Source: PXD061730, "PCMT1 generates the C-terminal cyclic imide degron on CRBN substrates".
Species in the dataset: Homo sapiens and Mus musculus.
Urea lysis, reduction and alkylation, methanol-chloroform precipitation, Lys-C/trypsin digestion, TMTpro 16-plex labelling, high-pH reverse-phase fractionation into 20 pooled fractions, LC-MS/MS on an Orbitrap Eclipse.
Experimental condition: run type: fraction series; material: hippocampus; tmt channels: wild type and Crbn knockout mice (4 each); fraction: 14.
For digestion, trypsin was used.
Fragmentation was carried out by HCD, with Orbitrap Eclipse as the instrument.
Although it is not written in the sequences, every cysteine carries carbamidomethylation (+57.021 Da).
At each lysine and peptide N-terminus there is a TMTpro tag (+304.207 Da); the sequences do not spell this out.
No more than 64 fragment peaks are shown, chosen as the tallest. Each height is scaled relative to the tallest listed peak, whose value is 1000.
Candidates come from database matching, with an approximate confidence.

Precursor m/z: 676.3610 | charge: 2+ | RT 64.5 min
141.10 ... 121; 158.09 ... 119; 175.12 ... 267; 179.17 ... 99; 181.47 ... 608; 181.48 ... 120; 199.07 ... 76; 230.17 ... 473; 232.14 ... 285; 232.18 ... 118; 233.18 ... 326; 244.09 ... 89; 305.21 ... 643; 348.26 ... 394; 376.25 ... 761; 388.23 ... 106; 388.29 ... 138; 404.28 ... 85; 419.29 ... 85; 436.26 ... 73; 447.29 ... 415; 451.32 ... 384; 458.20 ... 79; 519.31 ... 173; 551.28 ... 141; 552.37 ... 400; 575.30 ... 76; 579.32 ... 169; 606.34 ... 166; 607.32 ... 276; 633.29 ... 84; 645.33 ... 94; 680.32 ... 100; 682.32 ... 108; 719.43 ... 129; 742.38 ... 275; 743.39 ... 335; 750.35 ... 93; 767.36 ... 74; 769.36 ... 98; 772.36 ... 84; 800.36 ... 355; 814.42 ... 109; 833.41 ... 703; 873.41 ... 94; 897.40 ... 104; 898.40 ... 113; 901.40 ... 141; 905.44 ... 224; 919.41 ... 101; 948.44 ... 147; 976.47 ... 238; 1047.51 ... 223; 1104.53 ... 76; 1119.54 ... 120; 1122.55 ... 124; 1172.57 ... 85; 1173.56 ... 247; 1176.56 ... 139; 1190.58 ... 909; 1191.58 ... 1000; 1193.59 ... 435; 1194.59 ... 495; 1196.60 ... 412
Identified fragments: y1-NH3 at 158.09 | y1 at 175.12 | y2 at 232.14 | cleaved tag at 305.21 | b1 at 404.28 | y5-NH3 at 458.20 | b2 at 519.31 | b3 at 606.34 | y7 at 633.29 | b4 at 719.43 | y9 at 833.41 | y10 at 948.44
Hits:
- VDSIASGGEGR: highly likely
Formula: C49[13C]7H95N15[15N]2O21
Calculated monoisotopic mass: 1350.7064 Da
Precursor error: +0.8 ppm
Share of listed intensity explained: 19%
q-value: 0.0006